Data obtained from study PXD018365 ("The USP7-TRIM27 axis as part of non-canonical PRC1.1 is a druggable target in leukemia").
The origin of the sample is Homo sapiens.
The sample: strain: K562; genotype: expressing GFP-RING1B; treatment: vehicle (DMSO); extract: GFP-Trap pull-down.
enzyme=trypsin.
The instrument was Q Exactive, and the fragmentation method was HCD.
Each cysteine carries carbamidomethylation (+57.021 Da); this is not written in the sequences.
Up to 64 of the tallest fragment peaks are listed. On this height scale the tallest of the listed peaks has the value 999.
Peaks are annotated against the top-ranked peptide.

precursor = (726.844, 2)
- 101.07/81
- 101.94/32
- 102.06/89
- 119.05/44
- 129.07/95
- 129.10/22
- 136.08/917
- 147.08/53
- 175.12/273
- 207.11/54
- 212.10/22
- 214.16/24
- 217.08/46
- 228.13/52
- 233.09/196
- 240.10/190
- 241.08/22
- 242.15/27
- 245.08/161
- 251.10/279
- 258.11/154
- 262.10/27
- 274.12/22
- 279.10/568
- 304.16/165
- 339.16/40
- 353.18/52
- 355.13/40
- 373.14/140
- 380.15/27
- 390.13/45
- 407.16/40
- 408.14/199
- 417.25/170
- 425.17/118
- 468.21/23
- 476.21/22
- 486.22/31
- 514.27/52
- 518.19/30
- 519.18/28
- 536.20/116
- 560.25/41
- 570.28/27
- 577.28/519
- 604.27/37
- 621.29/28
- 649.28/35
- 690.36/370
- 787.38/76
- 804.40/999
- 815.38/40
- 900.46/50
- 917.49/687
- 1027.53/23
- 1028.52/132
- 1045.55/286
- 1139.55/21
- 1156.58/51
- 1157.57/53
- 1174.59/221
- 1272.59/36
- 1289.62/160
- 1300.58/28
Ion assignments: 175.12 y1; 304.16 y2; 417.25 y3; 577.28 y4; 690.36 y5; 804.40 y6; 917.49 y7; 1045.55 y8; 1174.59 y9; 1289.62 y10; 279.10 b2; 408.14 b3; 536.20 b4; 649.28 b5; 560.25 y4-NH3; 787.38 y6-NH3; 900.46 y7-NH3; 1027.53 y8-H2O; 1028.52 y8-NH3; 514.27 y8-H2O++; 1156.58 y9-H2O; 1157.57 y9-NH3; 1272.59 y10-NH3; 390.13 b3-H2O; 518.19 b4-H2O; 519.18 b4-NH3; 251.10 a2; 380.15 a3; 621.29 a5; 214.16 internal QL-CO; 217.08 internal DE-CO; 228.13 internal LN; 240.10 internal EQ-H2O; 242.15 internal QL; 245.08 internal DE; 258.11 internal EQ; 274.12 internal LC; 355.13 internal DEQ-H2O; 373.14 internal DEQ; 486.22 internal DEQL; 101.07 Q immonium; 102.06 E immonium; 136.08 Y immonium
Putative IDs:
1) YDEQLNLCLER [near certain, 99%]
Mods: only the fixed ones | Molecular formula: C61H97N17O22S | Bonds covered: 10 of 10 | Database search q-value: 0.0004 | From protein: Polycomb group RING finger protein 1 (PCGF1, Q9BSM1) | Protein's organism: Homo sapiens | Measured neutral mass: 1451.673 Da